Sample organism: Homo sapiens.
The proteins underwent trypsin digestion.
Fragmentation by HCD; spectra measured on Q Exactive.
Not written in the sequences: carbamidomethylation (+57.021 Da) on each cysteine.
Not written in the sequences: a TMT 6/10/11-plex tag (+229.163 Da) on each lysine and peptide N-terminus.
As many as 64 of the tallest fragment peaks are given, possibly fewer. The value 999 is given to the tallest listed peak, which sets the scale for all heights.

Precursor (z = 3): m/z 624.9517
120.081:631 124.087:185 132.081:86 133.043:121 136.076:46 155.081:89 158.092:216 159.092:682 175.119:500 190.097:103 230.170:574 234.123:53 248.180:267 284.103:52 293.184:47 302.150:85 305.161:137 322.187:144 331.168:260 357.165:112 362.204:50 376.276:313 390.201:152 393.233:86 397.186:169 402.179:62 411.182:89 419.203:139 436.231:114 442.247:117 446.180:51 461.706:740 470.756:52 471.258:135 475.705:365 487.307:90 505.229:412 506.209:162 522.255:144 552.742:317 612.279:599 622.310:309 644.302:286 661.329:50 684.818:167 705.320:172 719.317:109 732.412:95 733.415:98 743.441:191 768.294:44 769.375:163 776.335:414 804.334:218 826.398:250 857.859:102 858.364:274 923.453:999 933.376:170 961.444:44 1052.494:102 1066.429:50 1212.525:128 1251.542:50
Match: CDRCEPGFWNFR
P(correct): 0.99
Precursor mass error: -3.5 ppm; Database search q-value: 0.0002; Protein: Agrin (AGRN, O00468); Position in protein: 823-834; Order not shown by the fragments: none
Matched peaks:
120.081 imm F
133.043 imm C(cam)
155.081 int PG
158.092 y1-NH3
159.092 imm W
175.119 y1
230.170 whole tag
302.150 int PGF
305.161 y2-NH3
322.187 y2
331.168 b3(2+)
362.204 a1
390.201 b1
402.179 b4-H2O(2+)
411.182 b4(2+)
419.203 y3-NH3
436.231 y3
446.180 int RCE
475.705 b5(2+)
505.229 b2
552.742 b7(2+)
622.310 y4
644.302 b3-NH3
661.329 b3
684.818 y10(2+)
719.317 b9(2+)
769.375 y5
776.335 b10(2+)
804.334 b4-NH3
826.398 y6
923.453 y7
933.376 b5-NH3
1052.494 y8
1212.525 y9
1251.542 b8